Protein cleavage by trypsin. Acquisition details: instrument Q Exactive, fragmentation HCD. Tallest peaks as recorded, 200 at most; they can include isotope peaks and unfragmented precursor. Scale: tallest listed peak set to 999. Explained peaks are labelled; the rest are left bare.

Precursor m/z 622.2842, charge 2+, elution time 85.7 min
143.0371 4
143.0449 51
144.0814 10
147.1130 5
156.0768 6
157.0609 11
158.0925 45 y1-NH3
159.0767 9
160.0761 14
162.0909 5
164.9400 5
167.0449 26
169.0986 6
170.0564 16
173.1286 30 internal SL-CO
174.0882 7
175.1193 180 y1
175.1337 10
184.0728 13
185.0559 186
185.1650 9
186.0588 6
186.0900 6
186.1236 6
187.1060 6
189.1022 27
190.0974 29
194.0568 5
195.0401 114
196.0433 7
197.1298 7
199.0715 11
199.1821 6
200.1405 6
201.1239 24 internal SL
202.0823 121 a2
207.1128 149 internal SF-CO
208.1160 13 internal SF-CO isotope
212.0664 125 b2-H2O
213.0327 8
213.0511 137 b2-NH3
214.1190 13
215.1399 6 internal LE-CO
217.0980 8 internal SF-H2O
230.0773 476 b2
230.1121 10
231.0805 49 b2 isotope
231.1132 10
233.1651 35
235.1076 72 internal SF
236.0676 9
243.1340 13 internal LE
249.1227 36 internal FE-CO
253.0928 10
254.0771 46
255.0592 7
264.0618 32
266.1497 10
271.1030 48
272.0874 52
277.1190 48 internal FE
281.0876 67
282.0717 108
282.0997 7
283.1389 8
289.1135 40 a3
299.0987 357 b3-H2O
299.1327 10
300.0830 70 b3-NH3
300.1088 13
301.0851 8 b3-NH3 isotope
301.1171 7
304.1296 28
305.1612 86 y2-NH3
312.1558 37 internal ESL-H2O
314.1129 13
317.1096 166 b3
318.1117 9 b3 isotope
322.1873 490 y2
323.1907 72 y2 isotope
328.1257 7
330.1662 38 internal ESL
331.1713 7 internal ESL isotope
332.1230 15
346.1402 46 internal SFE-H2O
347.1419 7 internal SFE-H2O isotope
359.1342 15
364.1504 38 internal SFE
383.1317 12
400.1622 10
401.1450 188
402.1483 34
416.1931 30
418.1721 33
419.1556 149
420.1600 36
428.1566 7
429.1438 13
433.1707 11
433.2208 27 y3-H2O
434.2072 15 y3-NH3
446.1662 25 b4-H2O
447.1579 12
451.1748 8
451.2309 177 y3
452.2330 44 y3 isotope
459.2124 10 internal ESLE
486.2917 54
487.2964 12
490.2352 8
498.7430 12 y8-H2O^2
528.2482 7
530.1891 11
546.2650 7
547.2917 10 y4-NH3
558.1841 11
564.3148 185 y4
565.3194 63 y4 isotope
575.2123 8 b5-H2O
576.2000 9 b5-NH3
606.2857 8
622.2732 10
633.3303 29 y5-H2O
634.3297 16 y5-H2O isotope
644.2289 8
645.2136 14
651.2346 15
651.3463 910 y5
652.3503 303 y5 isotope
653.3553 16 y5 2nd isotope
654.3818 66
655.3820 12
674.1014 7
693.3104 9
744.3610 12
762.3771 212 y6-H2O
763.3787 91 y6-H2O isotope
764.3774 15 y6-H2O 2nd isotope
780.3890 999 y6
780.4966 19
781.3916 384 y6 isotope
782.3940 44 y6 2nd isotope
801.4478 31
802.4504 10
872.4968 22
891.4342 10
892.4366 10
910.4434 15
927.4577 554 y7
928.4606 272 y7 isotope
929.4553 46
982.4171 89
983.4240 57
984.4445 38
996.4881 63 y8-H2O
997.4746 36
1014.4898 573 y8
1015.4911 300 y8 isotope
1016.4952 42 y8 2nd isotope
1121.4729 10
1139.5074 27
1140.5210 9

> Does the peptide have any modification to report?
No, nothing to report.

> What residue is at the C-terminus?
R, that is, arginine.

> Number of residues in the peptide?
It has 10 residues.

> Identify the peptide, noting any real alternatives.
DNSFESLEFR [very strong, 99%]

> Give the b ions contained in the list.
b2 and b3.

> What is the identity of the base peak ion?
m/z 780.3890: y6, the last 6 residues (ESLEFR), charge 1+.

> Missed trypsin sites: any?
Zero missed sites.

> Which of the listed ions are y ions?
y1, y2, y3, y4, y5, y6, y7 and y8.